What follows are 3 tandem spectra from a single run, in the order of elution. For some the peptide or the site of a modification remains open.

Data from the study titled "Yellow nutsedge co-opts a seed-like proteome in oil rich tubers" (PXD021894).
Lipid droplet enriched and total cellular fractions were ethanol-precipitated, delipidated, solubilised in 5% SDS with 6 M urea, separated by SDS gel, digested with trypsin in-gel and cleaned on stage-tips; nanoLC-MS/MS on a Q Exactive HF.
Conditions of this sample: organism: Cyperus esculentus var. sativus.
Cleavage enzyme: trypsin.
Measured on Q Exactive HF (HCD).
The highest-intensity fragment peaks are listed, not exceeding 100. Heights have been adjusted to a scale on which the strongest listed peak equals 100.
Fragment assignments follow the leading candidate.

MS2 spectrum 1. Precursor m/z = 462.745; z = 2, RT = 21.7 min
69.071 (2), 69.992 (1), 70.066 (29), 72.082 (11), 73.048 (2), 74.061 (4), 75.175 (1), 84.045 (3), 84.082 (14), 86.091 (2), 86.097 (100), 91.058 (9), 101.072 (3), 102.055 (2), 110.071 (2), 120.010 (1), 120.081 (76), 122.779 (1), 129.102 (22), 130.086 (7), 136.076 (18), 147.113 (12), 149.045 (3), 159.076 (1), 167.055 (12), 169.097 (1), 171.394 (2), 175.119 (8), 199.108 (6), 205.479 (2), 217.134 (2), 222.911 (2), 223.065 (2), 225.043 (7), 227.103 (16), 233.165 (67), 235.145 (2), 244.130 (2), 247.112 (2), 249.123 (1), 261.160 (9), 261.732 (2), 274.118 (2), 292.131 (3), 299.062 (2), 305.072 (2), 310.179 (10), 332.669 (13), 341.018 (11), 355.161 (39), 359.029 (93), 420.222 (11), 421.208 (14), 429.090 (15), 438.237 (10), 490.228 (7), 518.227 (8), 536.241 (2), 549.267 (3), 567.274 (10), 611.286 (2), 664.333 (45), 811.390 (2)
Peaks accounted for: 147.113 [y1], 310.179 [y2], 438.237 [y3], 567.274 [y4], 664.333 [y5], 332.669 [y5^2], 811.390 [y6], 261.160 [b2], 129.102 [y1-H2O], 130.086 [y1-NH3], 420.222 [y3-H2O], 421.208 [y3-NH3], 549.267 [y4-H2O], 233.165 [a2], 199.108 [int(PE-CO)], 227.103 [int(PE)], 292.131 [int(QY)], 355.161 [int(PEQ)], 518.227 [int(PEQY)], 70.066 [immonium P], 84.045 [immonium E-H2O], 84.082 [immonium K-NH3], 86.097 [immonium L/I], 101.072 [immonium Q], 102.055 [immonium E], 120.081 [immonium F], 136.076 [immonium Y]
Interpretation: IFPEQYK
Confidence: 0.95
Other contenders: -
Mods: none | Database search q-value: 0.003

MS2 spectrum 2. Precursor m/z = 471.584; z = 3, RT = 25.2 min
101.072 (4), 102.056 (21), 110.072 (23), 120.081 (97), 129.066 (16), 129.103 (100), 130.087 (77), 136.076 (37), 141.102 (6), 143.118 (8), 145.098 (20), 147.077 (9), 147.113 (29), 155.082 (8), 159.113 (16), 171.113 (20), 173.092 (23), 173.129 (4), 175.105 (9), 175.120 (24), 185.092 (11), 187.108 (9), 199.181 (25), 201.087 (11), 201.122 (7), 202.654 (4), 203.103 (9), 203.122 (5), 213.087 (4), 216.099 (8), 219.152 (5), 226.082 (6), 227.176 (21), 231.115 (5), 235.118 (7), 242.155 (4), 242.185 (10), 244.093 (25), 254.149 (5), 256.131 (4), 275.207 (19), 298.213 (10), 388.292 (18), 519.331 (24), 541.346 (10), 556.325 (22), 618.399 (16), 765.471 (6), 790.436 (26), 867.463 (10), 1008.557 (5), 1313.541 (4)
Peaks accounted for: -
Interpretation: no confident match

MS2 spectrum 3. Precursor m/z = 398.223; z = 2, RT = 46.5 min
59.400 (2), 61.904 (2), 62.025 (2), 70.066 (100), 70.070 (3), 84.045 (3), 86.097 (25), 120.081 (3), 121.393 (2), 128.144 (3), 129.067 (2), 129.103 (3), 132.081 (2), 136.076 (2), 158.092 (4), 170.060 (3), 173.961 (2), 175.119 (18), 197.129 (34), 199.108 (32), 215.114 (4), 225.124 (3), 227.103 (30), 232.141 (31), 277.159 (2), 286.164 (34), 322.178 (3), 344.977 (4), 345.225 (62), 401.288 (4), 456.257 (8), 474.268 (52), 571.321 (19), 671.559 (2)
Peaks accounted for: 175.119 [y1], 232.141 [y2], 345.225 [y3], 474.268 [y4], 571.321 [y5], 286.164 [y5^2], 225.124 [b2], 322.178 [b3], 158.092 [y1-NH3], 215.114 [y2-NH3], 456.257 [y4-H2O], 277.159 [y5-H2O^2], 84.045 [a1], 197.129 [a2], 199.108 [int(PE-CO)], 227.103 [int(PE)], 70.066 [immonium P], 86.097 [immonium L/I]
Interpretation: (pyro)-QLPEIGR
Confidence: 0.90
Other contenders: -
Mods: cyclisation to pyroglutamate on the N-terminus | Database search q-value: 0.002